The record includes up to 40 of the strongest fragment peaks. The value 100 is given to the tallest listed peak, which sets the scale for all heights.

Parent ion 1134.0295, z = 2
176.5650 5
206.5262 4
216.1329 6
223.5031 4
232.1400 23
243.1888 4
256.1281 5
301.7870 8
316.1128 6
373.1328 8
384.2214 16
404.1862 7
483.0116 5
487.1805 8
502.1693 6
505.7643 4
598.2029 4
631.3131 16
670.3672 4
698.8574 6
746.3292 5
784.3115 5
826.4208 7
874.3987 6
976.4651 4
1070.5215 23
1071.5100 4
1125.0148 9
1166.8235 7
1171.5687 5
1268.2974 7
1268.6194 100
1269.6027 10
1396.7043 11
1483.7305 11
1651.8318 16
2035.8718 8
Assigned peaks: {"232.1400": "y2", "404.1862": "y4", "631.3131": "y6", "746.3292": "y7", "874.3987": "y8", "1070.5215": "y10", "1171.5687": "y11", "1268.6194": "y12", "1396.7043": "y13", "698.8574": "y13²⁺", "1483.7305": "y14", "1651.8318": "y16", "826.4208": "y16²⁺", "976.4651": "y19²⁺", "316.1128": "b3", "373.1328": "b4", "502.1693": "b5", "784.3115": "b8", "598.2029": "b6-H2O", "1125.0148": "precursor-H2O²⁺", "216.1329": "int. SK", "256.1281": "int. PAS", "384.2214": "int. PASK"}
Best hit: (+42.01)-SGEGENPASKPTPVQDVQGDGR, 99%
Modified residues: acetylation on the N-terminus
Theoretical neutral mass: 2266.0462 Da
Precursor error: -0.8 ppm
Backbone bonds with an ion: 14 of 21
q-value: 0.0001
Organism: Mus musculus
Precursor neutral mass: 2266.044 Da

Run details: Species listed for the study: Bos taurus and Mus musculus. The sample: material: retina serial section; section number: 6. Proteolysis was carried out with trypsin. Acquired on Q Exactive HF with HCD.